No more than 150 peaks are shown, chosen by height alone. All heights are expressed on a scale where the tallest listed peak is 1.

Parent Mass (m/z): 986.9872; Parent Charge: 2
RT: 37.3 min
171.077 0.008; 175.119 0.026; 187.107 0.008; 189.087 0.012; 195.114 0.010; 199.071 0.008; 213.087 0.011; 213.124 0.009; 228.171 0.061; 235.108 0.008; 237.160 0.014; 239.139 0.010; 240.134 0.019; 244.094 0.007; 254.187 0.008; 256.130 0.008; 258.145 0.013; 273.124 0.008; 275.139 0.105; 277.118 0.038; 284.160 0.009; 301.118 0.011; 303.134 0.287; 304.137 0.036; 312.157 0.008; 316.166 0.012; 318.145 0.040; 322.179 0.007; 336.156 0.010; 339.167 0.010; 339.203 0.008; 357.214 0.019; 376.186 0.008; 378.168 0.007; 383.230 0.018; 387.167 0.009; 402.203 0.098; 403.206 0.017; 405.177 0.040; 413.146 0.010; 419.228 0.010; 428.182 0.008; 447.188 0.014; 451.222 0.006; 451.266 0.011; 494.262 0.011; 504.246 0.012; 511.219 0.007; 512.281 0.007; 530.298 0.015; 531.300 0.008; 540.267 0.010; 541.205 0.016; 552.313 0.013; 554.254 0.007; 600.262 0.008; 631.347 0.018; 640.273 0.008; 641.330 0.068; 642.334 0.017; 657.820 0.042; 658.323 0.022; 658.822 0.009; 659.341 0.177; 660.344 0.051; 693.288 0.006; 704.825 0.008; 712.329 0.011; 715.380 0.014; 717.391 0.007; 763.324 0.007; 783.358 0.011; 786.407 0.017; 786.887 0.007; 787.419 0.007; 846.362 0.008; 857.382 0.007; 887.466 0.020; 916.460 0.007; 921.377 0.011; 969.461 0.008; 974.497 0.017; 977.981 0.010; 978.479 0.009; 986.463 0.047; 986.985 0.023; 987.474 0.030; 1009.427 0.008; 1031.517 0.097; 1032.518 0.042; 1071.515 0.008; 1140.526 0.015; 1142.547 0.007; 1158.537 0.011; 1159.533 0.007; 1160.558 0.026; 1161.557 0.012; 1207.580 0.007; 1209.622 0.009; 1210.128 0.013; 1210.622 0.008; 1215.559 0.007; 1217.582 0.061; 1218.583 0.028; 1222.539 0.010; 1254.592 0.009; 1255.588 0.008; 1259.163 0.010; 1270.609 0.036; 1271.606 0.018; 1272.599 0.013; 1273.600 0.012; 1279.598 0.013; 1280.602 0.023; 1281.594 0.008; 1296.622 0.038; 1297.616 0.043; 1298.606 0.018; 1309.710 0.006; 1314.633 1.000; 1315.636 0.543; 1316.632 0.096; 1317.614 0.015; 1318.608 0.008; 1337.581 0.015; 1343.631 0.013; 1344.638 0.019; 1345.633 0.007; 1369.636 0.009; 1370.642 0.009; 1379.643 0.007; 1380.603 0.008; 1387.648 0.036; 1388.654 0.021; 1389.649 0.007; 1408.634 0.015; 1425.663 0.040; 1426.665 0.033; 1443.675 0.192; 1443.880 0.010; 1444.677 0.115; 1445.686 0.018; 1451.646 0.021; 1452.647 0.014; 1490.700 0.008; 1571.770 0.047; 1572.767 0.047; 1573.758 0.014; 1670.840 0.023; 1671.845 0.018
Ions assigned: 175.119: y1 +R | 451.266: y3 +YI | 552.313: y4 +T | 715.380: y5 +Y | 887.466: y7 +TA | 974.497: y8 +S | 1031.517: y9 +G | 1160.558: y10 +E | 1217.582: y11 +G | 1314.633: y12 +P | 657.820: y12++ | 1443.675: y13 +E | 1571.770: y14 +K | 1670.840: y15 +V | 303.134: b2 +[Delta:H(2)C(2)]-FE | 402.203: b3 +V | 530.298: b4 +K | 659.341: b5 +E | 1142.547: y10-H2O | 1296.622: y12-H2O | 1297.616: y12-NH3 | 1425.663: y13-H2O | 641.330: b5-H2O | 275.139: a2 | 631.347: a5 | 977.981: precursor-H2O++ | 986.985: precursor++ | 171.077: internal ST-H2O | 189.087: internal ST | 228.171: internal VK | 235.108: internal AY | 240.134: internal KE-H2O | 244.094: internal GEG | 258.145: internal KE | 318.145: internal TAY-H2O | 336.156: internal TAY | 339.203: internal EVK-H2O | 357.214: internal EVK | 428.182: internal YTY | 304.137: b2 isotope | 403.206: b3 isotope | 531.300: b4 isotope | 642.334: b5-H2O isotope | 658.323: y12++ isotope | 658.822: y12++ 2nd isotope | 660.344: b5 isotope | 978.479: precursor-H2O++ isotope | 1032.518: y9 isotope | 1161.557: y10 isotope | 1218.583: y11 isotope | 1315.636: y12 isotope | 1316.632: y12 2nd isotope | 1426.665: y13-H2O isotope | 1444.677: y13 isotope | 1445.686: y13 2nd isotope | 1572.767: y14 isotope | 1573.758: y14 2nd isotope | 1671.845: y15 isotope
Best candidate: [Delta:H(2)C(2)]-FEVKEPGEGSTAYTYIR
Assignment confidence: fairly confident
Modifications: an acetaldehyde adduct on the N-terminus
Precursor error: +1.0 ppm
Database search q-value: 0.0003
Organism: Flavobacterium johnsoniae
Residues whose order the peaks leave open: F1-E2, T11-A12, Y15-I16

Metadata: The specimen is from Flavobacterium johnsoniae UW101. Digestion of the proteins employed trypsin. The instrument was Orbitrap Fusion Lumos.